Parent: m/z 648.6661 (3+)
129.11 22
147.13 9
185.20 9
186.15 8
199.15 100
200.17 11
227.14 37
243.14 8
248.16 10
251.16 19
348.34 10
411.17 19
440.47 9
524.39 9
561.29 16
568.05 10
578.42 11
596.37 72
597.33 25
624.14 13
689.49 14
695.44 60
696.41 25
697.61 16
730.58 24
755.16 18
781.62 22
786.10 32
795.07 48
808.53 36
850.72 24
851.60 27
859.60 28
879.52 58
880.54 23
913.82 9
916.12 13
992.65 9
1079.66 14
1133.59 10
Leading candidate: LLETC[+305.0682]SIALVGKYTK (confidence 0.85)
Mods: glutathionylation on C5
Chemical formula: C84H142N20O28S2
Explained intensity: 72%
Organism: Homo sapiens
Neutral mass: 1942.976 Da
Matched peaks:
199.15 a2+
596.37 y5+
695.44 y6+
879.52 y8+
795.07 y12++
227.14 b2+
808.53 y7+
786.10 y12-H2O++
859.60 y13++
696.41 y6+ 13C
597.33 y5+ 13C
880.54 y8+ 13C
129.11 y1-H2O+
411.17 y3+
1079.66 y10+
916.12 y14++
578.42 y5-H2O+
248.16 y2+
348.34 y6++
992.65 y9+
147.13 y1+
524.39 b7-H2O++ or y12-H2O+++
440.47 y8++

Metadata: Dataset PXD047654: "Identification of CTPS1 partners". The sample comes from Homo sapiens. Proteins were digested with trypsin. Data were collected with HCD fragmentation on Orbitrap Fusion. Low-resolution MS/MS; allow 0.5 m/z on fragment masses.